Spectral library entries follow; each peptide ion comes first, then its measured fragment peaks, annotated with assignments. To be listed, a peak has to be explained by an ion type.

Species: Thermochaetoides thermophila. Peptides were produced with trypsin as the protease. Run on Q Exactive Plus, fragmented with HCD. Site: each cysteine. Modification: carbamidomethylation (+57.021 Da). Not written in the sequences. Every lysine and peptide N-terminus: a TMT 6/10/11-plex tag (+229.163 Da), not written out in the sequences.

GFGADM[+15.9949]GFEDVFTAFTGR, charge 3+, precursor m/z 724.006
120.080   77 "Imm-F"
175.118   6 "y_1"
177.102   10 "int. FG-CO"
205.096   6 "int. FG"
230.169   22 "cleaved tag"
232.140   5 "y_2"
245.076   6 "int. ED"
249.123   7 "int. FT"
277.117   7 "int. FE"
302.148   5 "int. FTA-H2O"
320.159   5 "int. FTA"
333.186   12 "y_3"
392.143   6 "int. FED"
434.259   6 "b_2"
449.164   4 "int. GFED"
480.255   23 "y_4"
491.280   6 "b_3"
551.292   27 "y_5"
562.316   23 "b_4"
652.339   48 "y_6"
677.344   75 "b_5"
760.381   6 "b_6-CH4SO"
781.396   6 "y_7-H2O"
799.407   100 "y_7"
817.401   16 "b_7-CH4SO"
824.378   26 "b_6"
863.388   5 "b_7-H2O"
881.399   86 "b_7"
898.475   24 "y_8"
1013.502   41 "y_9"
1028.472   13 "b_8"
1124.532   7 "y_10-H2O"
1142.542   33 "y_10"
1157.507   4 "b_9"
1208.537   12 "b_10-CH4SO"
1272.535   25 "b_10"
1289.616   4 "y_11"
1371.599   5 "b_11"
Assignment confidence: almost certain

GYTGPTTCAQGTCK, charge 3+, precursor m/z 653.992
133.043   18 "Imm-C(cam)"
200.102   3 "int. AQ"
204.080   5 "int. CA-CO"
230.170   15 "cleaved tag"
232.075   5 "int. CA"
262.085   5 "int. TC"
268.656   6 "y_2++"
338.685   5 "y_4-H2O++"
360.132   5 "int. CAQ"
376.275   27 "y_1"
402.714   9 "y_5-H2O++"
450.253   8 "b_2"
536.305   48 "y_2"
551.301   17 "b_3"
590.312   3 "b_4-H2O"
608.323   67 "b_4"
637.352   27 "y_3"
676.363   17 "y_4-H2O"
694.374   100 "y_4"
778.428   11 "a_6"
788.411   14 "b_6-H2O"
804.422   10 "y_5-H2O"
805.408   25 "y_5-NH3"
806.422   38 "b_6"
822.433   33 "y_5"
875.459   6 "y_6-H2O"
876.449   5 "y_6-NH3"
879.476   8 "a_7"
889.460   20 "b_7-H2O"
893.470   22 "y_6"
907.471   29 "b_7"
1039.506   8 "a_8"
1053.501   7 "y_7"
1067.501   17 "b_8"
1110.545   4 "a_9"
1138.538   16 "b_9"
1266.593   4 "b_10"
Assignment confidence: almost certain

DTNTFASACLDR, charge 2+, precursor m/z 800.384
112.086   6 "Imm-R-NH3"
120.081   10 "Imm-F"
133.043   10 "Imm-C(cam)"
158.092   8 "y_1-NH3"
175.118   100 "y_1"
230.169   52 "cleaved tag"
273.118   12 "y_2-NH3"
345.196   39 "b_1"
403.228   6 "y_3"
418.248   9 "a_2"
446.243   16 "b_2"
546.232   8 "y_4-NH3"
560.287   23 "b_3"
633.339   8 "a_4"
643.322   6 "b_4-H2O"
661.334   34 "b_4"
721.325   15 "y_6"
780.404   9 "a_5"
791.376   45 "p-H2O++"
791.872   55 "p-NH3++"
808.401   32 "b_5"
879.439   38 "b_6"
939.435   28 "y_8"
948.457   8 "b_7-H2O"
966.469   24 "b_7"
1019.493   6 "b_8-H2O"
1020.494   7 "b_8-H2O M+1"
1037.510   25 "b_8"
1040.481   20 "y_9"
1154.525   24 "y_10"
1169.537   6 "a_9"
1197.540   16 "b_9"
1255.571   58 "y_11"
1425.641   44 "b_11"
Assignment confidence: almost certain